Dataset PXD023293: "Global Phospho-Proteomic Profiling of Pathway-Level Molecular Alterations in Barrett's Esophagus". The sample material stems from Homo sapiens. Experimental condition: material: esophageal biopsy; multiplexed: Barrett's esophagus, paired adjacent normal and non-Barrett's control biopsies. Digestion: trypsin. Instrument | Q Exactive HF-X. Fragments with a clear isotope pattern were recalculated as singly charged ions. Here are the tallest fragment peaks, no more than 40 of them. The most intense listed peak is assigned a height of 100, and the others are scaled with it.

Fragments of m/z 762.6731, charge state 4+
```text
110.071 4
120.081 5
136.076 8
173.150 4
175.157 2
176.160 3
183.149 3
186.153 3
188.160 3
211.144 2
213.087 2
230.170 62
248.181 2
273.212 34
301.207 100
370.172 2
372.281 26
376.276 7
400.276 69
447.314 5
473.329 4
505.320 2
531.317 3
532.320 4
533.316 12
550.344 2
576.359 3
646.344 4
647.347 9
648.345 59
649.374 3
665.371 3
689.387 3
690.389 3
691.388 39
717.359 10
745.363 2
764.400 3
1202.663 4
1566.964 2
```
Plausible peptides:
  SPDVLK(tmt)DFAPGSQLPILLYDSDAK(tmt) (possible, 60%)
Peak identities: 230.170 [intact tag], 136.076 [Imm-Y], 376.276 [y1+], 447.314 [y2+], 120.081 [Imm-F], 1202.663 [b9+], 649.374 [y4+], 764.400 [y5+]